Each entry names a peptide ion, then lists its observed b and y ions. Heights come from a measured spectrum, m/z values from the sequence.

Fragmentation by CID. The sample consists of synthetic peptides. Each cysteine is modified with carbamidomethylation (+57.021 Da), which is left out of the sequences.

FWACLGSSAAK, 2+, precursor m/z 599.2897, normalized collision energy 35
218.15 2 y2
232.13 1 y5++
289.19 5 y3
317.18 1 y7++
334.15 35 b2
376.22 3 y4
397.20 1 y8++
405.19 8 b3
432.72 1 y9++
463.25 5 y5
520.27 26 y6
525.76 7 y10++
565.22 5 b4
633.36 12 y7
678.31 11 b5
735.33 4 b6
793.39 28 y8
822.36 2 b7
864.42 100 y9
909.39 1 b8
980.43 2 b9
1050.50 3 y10
1051.47 4 b10

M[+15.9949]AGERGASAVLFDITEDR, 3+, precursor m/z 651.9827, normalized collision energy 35
210.10 1 y3++
219.08 1 b2
260.62 1 y4++
276.10 1 b3
281.13 1 b5++
290.15 9 y2
317.16 1 y5++
345.16 1 b7++
374.68 1 y6++
388.67 1 b8++
405.14 1 b4
419.19 31 y3
424.19 14 b9++
448.21 12 y7++
473.72 59 b10++
504.75 17 y8++
520.24 54 y4
530.27 100 b11++
554.29 10 y9++
589.81 7 y10++
603.80 31 b12++
618.27 5 b6
633.32 49 y5
633.32 49 y11++
661.31 28 b13++
668.84 6 y12++
689.30 7 b7
697.35 1 y13++
717.86 57 b14++
748.35 49 y6
775.40 2 y14++
776.34 3 b8
832.90 11 b16++
839.92 3 y15++
847.37 21 b9
868.43 7 y16++
890.41 10 b17++
895.42 71 y7
946.44 25 b10
1008.50 22 y8
1059.53 10 b11
1107.57 2 y9
1178.61 1 y10
1206.59 1 b12
1265.64 1 y11
1321.62 1 b13
1336.67 1 y12

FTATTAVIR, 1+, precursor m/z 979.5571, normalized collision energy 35
288.20 23 y2
320.16 16 b3
387.27 38 y3
421.21 18 b4
458.31 94 y4
522.26 30 b5
559.36 100 y5
593.29 65 b6
660.40 54 y6
692.36 53 b7
731.44 80 y7
805.45 31 b8
832.49 32 y8

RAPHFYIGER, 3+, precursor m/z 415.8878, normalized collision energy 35
175.12 8 y1
181.10 1 y3++
228.15 2 b2
231.63 51 b4++
237.64 1 y4++
304.16 2 y2
305.17 66 b5++
319.17 1 y5++
325.20 9 b3
361.18 40 y3
386.70 35 b6++
392.70 21 y6++
443.24 10 b7++
461.23 2 y7++
462.26 100 b4
471.75 5 b8++
474.27 80 y4
509.76 3 y8++
536.27 12 b9++
545.28 3 y9++
609.33 9 b5
637.33 68 y5
772.39 2 b6
784.40 24 y6
885.47 1 b7
921.46 1 y7
942.49 1 b8
1018.51 1 y8

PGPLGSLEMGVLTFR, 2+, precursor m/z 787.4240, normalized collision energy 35
252.13 5 b3
322.19 6 y2
365.22 12 b4
412.23 10 y7++
422.24 20 b5
423.24 22 y3
509.27 24 b6
533.29 9 y9++
536.32 39 y4
605.32 12 y11++
622.36 43 b7
635.39 20 y5
692.41 73 y6
710.39 100 y13++
738.90 35 y14++
751.40 57 b8
823.45 51 y7
882.44 35 b9
939.46 7 b10
952.49 52 y8
1038.53 20 b11
1065.58 32 y9
1151.61 19 b12
1152.61 49 y10
1209.63 56 y11
1252.66 5 b13
1322.71 5 y12
1399.73 25 b14
1419.77 2 y13
1476.79 7 y14

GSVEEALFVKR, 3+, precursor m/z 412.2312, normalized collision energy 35
145.06 6 b2
152.11 1 y2++
175.12 1 y1
201.64 2 y3++
244.13 3 b3
275.18 8 y4++
303.21 2 y2
331.72 6 y5++
367.24 14 y6++
373.17 4 b4
402.28 5 y3
496.28 5 y8++
502.21 1 b5
530.79 1 b10++
545.82 100 y9++
549.35 4 y4
573.25 1 b6
662.43 1 y5
686.34 1 b7
733.47 1 y6
833.40 1 b8
862.51 1 y7
932.47 1 b9
991.56 1 y8